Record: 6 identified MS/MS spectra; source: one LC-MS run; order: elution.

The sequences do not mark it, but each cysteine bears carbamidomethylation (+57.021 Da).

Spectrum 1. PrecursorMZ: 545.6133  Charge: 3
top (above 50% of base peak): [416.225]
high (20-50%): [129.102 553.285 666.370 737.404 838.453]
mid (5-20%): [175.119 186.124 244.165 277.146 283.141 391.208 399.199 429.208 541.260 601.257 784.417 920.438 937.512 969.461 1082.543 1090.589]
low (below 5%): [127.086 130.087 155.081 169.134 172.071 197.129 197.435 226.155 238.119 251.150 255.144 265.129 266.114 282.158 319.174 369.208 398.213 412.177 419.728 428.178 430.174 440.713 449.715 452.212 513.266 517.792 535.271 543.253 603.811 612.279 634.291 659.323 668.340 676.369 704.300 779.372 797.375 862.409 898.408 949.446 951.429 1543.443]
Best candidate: NGKEDGPVTALHPGSR [secure]
Calculated monoisotopic mass: 1633.8172 Da
Mass error: +0.5 ppm
Share of listed intensity explained: 72%
Measured neutral mass: 1633.818 Da
Labelled peaks: 416.225 (y4); 553.285 (y5); 838.453 (y8); 737.404 (y7); 666.370 (y6); 601.257 (b6); 283.141 (b3-NH3); 1082.543 (b11); 186.124 (int. GK); 399.199 (b8++); 277.146 (y5++); 969.461 (b10); 429.208 (b4); 175.119 (y1); 937.512 (y9); 797.375 (b8); 169.134 (int. PV-CO); 419.728 (y8++); 319.174 (y3); 603.811 (y12++); 668.340 (y13++); 127.086 (int. GP-CO); 155.081 (int. GP); 412.177 (b4-NH3); 659.323 (y13-H2O++); 440.713 (b9-H2O++); 535.271 (y5-H2O); 282.158 (b3-H2O); 172.071 (b2); 369.208 (y7++); 779.372 (b8-H2O); 251.150 (int. LH); 449.715 (b9++); 517.792 (y10++); 398.213 (y4-H2O); 197.129 (int. PV)

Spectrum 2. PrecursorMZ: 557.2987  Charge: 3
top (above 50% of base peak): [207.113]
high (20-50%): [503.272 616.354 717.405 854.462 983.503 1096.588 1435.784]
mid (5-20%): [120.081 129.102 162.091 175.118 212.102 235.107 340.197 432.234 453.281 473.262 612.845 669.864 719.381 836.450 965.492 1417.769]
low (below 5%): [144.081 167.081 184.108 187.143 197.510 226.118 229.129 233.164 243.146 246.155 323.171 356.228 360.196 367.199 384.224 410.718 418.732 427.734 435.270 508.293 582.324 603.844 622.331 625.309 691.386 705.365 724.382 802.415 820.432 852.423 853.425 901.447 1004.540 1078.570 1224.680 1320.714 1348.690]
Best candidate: SFPNKIEHTIAWAR [secure]
Calculated monoisotopic mass: 1668.8736 Da
Mass error: +0.4 ppm
Share of listed intensity explained: 86%
Measured neutral mass: 1668.874 Da
Labelled peaks: 207.113 (a2); 1435.784 (y12); 983.503 (y8); 717.405 (y6); 503.272 (y4); 854.462 (y7); 1096.588 (y9); 616.354 (y5); 120.081 (imm(F)); 212.102 (int. PN); 1417.769 (y12-H2O); 235.107 (b2); 965.492 (y8-H2O); 453.281 (int. PNKI); 340.197 (int. PNK); 432.234 (y3); 175.118 (y1); 669.864 (y11++); 836.450 (y7-H2O); 612.845 (y10++); 719.381 (int. PNKIEH); 1320.714 (y11-H2O); 243.146 (int. NK); 582.324 (int. PNKIE); 1224.680 (y10); 1078.570 (y9-H2O); 229.129 (y2-NH3); 246.155 (y2); 603.844 (y10-H2O++); 184.108 (int. PN-CO); 356.228 (int. NKI); 418.732 (y7-H2O++); 427.734 (y7++)

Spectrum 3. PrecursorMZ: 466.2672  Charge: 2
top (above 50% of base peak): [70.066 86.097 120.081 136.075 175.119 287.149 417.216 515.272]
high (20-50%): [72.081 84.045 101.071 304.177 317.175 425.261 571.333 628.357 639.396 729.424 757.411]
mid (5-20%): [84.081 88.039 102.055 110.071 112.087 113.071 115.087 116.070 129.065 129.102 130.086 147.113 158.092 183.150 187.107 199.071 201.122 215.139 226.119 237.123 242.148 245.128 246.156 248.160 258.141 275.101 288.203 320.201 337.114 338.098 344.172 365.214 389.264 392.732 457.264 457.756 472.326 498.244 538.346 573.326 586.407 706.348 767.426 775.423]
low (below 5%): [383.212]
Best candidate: FRLPGWR [probable]
Calculated monoisotopic mass: 930.5188 Da
Mass error: +1.1 ppm
Share of listed intensity explained: 53%
Measured neutral mass: 930.520 Da
Labelled peaks: 86.097 (imm(L/I)); 515.272 (y4); 287.149 (b2-NH3); 120.081 (imm(F)); 175.119 (y1); 70.066 (imm(P)); 628.357 (y5); 304.177 (b2); 571.333 (b5); 729.424 (a6); 757.411 (b6); 158.092 (y1-NH3); 767.426 (y6-NH3); 457.756 (parent-NH3++); 112.087 (imm(R-NH3)); 498.244 (y4-NH3); 457.264 (parent-H2O++); 389.264 (a3); 258.141 (y4++); 344.172 (y2-NH3); 392.732 (y6++)

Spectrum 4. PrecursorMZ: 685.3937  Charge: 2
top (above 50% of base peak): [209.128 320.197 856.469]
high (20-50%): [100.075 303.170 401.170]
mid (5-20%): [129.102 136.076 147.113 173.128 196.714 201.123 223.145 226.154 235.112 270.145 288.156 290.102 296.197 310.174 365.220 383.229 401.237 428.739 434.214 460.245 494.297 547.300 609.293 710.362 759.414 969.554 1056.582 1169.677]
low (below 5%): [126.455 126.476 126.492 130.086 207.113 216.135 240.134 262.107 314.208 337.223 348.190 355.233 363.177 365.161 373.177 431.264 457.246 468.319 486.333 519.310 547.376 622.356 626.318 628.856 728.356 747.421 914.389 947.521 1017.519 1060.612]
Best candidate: LSLSLPHQAIYK [secure]
Calculated monoisotopic mass: 1368.7765 Da
Mass error: -2.7 ppm
Share of listed intensity explained: 43%
Measured neutral mass: 1368.773 Da
Labelled peaks: 856.469 (y7); 383.229 (b4-H2O); 201.123 (b2); 1056.582 (y9); 296.197 (b3-H2O); 310.174 (y2); 173.128 (a2); 428.739 (y7++); 434.214 (int. PHQA); 1169.677 (y10); 129.102 (y1-H2O); 547.300 (int. PHQAI); 969.554 (y8); 147.113 (y1); 288.156 (int. SLS); 494.297 (y4); 270.145 (int. SLS-H2O); 710.362 (int. PHQAIY); 759.414 (y6); 136.076 (imm(Y)); 401.237 (b4); 622.356 (y5); 947.521 (b9); 1060.612 (b10); 130.086 (y1-NH3); 363.177 (int. PHQ); 348.190 (int. AIY); 314.208 (b3); 628.856 (y11++)

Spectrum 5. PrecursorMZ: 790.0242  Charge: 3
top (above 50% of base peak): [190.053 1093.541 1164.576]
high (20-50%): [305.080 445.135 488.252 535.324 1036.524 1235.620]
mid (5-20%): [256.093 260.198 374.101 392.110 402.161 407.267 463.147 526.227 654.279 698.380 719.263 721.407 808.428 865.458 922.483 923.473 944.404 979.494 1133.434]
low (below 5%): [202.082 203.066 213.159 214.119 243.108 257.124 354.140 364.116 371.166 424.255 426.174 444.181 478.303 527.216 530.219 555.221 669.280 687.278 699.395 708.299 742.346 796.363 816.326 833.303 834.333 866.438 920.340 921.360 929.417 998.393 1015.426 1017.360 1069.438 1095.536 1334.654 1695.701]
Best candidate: [Acetyl]-M[Oxidation]DSAQQNSNVAAGGGGGSWGAFLK [secure]
Calculated monoisotopic mass: 2367.0550 Da
Mass error: -1.8 ppm
Share of listed intensity explained: 80%
Measured neutral mass: 2367.051 Da
Labelled peaks: 1093.541 (y12); 190.053 (b1); 1164.576 (y13); 1235.620 (y14); 1036.524 (y11); 445.135 (b4-H2O); 535.324 (y5); 305.080 (b2); 721.407 (y6); 979.494 (y10); 374.101 (b3-H2O); 1133.434 (b10); 392.110 (b3); 922.483 (y9); 865.458 (y8); 808.428 (y7); 407.267 (y3); 463.147 (b4); 719.263 (b6); 260.198 (y2); 402.161 (int. DSAQ); 257.124 (int. QQ); 920.340 (b8); 833.303 (b7); 371.166 (int. QQN); 1017.360 (b9-NH3); 444.181 (int. QNSN); 478.303 (y4); 364.116 (a3); 243.108 (int. QN); 202.082 (int. NS); 214.119 (int. NV); 203.066 (int. DS)

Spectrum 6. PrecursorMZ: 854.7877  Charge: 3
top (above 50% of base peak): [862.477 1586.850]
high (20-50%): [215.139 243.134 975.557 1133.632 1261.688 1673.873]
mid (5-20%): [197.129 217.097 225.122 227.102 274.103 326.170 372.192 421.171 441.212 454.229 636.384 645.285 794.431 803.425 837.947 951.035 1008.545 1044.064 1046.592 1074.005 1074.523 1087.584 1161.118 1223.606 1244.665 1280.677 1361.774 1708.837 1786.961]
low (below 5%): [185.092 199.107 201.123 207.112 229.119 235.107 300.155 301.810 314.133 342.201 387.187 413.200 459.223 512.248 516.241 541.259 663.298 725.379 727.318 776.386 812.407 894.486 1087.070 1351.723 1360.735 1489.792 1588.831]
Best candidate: ELFSADLLSPEVQSALPEGYKLR [secure]
Calculated monoisotopic mass: 2561.3377 Da
Mass error: +1.4 ppm
Share of listed intensity explained: 78%
Measured neutral mass: 2561.341 Da
Labelled peaks: 862.477 (y7); 1586.850 (y14); 1673.873 (y15); 1133.632 (y10); 215.139 (a2); 1261.688 (y11); 243.134 (b2); 975.557 (y8); 1046.592 (y9); 1786.961 (y16); 274.103 (int. SAD); 227.102 (int. PE); 636.384 (y5); 326.170 (int. PEV); 454.229 (int. PEVQ); 421.171 (int. FSAD); 645.285 (b6-H2O); 1244.665 (y11-NH3); 225.122 (b2-H2O); 372.192 (b3-H2O); 217.097 (int. FS-H2O); 314.133 (int. SPE); 201.123 (int. LS); 1360.735 (y12); 235.107 (int. FS); 1087.070 (y20++); 541.259 (int. PEVQS); 387.187 (int. SADL); 1489.792 (y13); 459.223 (b4-H2O); 300.155 (int. ADL); 207.112 (int. FS-CO); 663.298 (b6); 229.119 (int. DL); 185.092 (int. SP); 199.107 (int. PE-CO); 413.200 (int. SPEV); 342.201 (int. DLL); 776.386 (b7)

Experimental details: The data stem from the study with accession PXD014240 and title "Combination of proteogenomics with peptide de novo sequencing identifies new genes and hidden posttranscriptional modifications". Taxonomy: Sordaria macrospora. Recorded for this sample: strain: R19027 (wild type); genotype: wild type; genome: PRJNA391581; material: mycelium; time: 7 days; medium: BMM liquid medium; method: trypsin digestion, pH 8. enzyme=trypsin.